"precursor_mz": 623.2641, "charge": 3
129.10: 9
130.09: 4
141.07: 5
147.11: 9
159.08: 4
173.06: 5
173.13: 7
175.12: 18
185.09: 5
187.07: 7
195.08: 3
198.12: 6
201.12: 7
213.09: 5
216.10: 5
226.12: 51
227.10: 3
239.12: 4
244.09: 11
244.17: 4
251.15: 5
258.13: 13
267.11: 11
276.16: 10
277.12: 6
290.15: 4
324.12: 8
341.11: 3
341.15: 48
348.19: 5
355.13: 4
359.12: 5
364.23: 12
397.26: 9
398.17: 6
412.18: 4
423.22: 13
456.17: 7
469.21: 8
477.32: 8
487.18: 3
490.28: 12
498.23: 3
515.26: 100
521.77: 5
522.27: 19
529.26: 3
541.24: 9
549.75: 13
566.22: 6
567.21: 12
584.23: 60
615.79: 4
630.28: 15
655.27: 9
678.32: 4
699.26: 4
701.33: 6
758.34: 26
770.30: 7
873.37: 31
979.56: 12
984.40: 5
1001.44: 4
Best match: ADPQDGADPQDGADPQDR
Conf.: 0.99
Precursor error: +4.7 ppm
Source protein: Germ cell nuclear acidic protein (Gcna, A0A1D9BZF0)
Position in protein: 417-434
Neutral mass: 1866.770 Da
Stretches of unproven order: A1-D2, P3-Q4, D5-G6, P15-Q16
Fragment assignments:
* 159.08 = a(2)
* 173.06 = internal-DG
* 175.12 = y(1)
* 185.09 = internal-DP-CO
* 187.07 = b(2)
* 198.12 = internal-PQ-CO
* 213.09 = internal-DP
* 216.10 = internal-QD-CO
* 226.12 = internal-PQ
* 244.09 = internal-QD
* 258.13 = y(4)^2
* 290.15 = y(2)
* 341.15 = internal-DPQ
* 359.12 = internal-DGAD
* 398.17 = internal-PQDG
* 412.18 = b(4)
* 456.17 = internal-DPQD
* 498.23 = y(4)-NH3
* 515.26 = y(4)
* 541.24 = y(10)-NH3^2
* 549.75 = y(10)^2
* 566.22 = b(6)-H2O
* 567.21 = b(6)-NH3
* 584.23 = b(6)
* 630.28 = y(5)
* 655.27 = b(7)
* 701.33 = y(6)
* 758.34 = y(7)
* 770.30 = b(8)
* 873.37 = y(8)
* 984.40 = y(9)-NH3
* 1001.44 = y(9)

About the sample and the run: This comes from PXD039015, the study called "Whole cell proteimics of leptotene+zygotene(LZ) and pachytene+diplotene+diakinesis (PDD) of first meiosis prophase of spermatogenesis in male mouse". This one is from Mus musculus. Digestion: trypsin. Recorded with HCD fragmentation (instrument: Q Exactive Plus).